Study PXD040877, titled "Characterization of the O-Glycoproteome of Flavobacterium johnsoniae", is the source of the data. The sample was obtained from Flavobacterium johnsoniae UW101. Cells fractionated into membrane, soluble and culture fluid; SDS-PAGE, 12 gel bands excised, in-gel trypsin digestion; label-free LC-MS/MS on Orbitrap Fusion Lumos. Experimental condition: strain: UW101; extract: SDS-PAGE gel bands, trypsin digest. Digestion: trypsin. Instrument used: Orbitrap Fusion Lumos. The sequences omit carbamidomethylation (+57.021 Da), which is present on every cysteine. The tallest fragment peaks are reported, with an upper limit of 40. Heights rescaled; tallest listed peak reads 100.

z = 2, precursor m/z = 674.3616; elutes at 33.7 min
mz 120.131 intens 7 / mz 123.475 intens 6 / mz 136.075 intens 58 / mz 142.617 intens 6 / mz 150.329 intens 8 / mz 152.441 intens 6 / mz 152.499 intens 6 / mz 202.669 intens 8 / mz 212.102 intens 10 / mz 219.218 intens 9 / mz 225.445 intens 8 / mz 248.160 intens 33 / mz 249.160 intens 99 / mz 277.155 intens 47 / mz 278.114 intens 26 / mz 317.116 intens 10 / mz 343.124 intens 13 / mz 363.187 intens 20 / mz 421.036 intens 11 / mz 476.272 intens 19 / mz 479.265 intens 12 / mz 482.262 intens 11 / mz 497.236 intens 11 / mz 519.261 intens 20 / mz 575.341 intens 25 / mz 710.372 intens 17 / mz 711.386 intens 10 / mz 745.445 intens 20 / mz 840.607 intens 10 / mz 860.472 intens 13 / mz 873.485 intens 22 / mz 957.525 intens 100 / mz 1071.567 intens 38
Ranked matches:
  LYNPDGIVIDTK (prob. 0.99)
Molecular formula: C61H98N14O20
Source protein: PKD domain containing protein (Fjoh_0603, A5FMD3)
Species: Flavobacterium johnsoniae
Precursor neutral mass: 1346.709 Da
Residues whose order the peaks leave open: L1-Y2, G6-I7, T11-K12
Explained peaks: 136.075: immonium Y; 212.102: internal NP; 248.160: y2+; 249.160: a2+; 277.155: b2+; 278.114: internal YN; 363.187: y3+; 476.272: y4+; 479.265: y9++; 482.262: internal PDGIV; 575.341: y5+; 745.445: y7+; 860.472: y8+; 957.525: y9+; 1071.567: y10+